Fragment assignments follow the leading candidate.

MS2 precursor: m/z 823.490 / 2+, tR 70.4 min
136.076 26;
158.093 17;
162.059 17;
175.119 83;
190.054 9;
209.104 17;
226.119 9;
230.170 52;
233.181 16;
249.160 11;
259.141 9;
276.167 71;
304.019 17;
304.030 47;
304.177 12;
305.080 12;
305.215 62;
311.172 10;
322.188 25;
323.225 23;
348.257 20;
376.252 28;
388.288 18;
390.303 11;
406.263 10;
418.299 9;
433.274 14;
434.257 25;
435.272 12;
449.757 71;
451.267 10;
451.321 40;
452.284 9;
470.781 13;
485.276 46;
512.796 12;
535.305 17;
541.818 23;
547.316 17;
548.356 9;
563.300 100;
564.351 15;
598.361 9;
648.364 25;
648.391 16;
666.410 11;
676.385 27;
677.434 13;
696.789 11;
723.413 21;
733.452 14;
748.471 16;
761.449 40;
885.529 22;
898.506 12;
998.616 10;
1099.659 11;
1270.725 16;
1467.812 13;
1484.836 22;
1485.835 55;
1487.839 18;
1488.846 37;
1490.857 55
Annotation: 175.12 y1 +R, 451.27 y3 +LY, 564.35 y4 +L, 677.43 y5 +I, 748.47 y6 +A, 885.53 y7 +H, 998.62 y8 +I, 1099.66 y9 +T, 1270.73 y11 +GN, 376.25 b1 +(+304.21)-A, 433.27 b2 +G, 547.32 b3 +N, 648.36 b4 +T, 761.45 b5 +I, 898.51 b6 +H, 449.76 b6++, 485.28 b7++ +A, 541.82 b8++ +I, 598.36 b9++ +L, 158.09 y1-NH3, 348.26 a1, 733.45 a5, 322.19 internal IHA, 435.27 internal IHAI, 136.08 Y immonium, 305.22 tag ion
Match: (+304.21)-AGNTIHAILLYR
Reliability: very high
Modifications: a TMTpro tag on the N-terminus
Elemental formula: C69[13C]7H125N19[15N]2O19
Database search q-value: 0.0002
From protein: Carnitine O-palmitoyltransferase 1, liver isoform (Cpt1a, P32198)
Stretches of unproven order: L10-Y11

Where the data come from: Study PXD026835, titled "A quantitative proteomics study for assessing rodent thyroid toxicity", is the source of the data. In terms of species, the sample is from Rattus norvegicus. Male Wistar rats were fed the direct thyroid toxicant propylthiouracil or the indirect toxicant phenytoin at two doses for 2 or 4 weeks, or 4 weeks plus 2 weeks recovery, with vehicle-diet controls, to study thyroid toxicity by multi-omics. Liver and thyroid proteomes were measured in TMTpro 16-plex mixes, each combining treatment groups, controls and a pooled reference. The runs here are the two fractions of one liver TMT mix. Sample details: strain: Wistar (RjHan:WI), male; material: liver; fraction: 1. The proteins were cleaved with trypsin. Instrument = Q Exactive HF; fragmentation = HCD.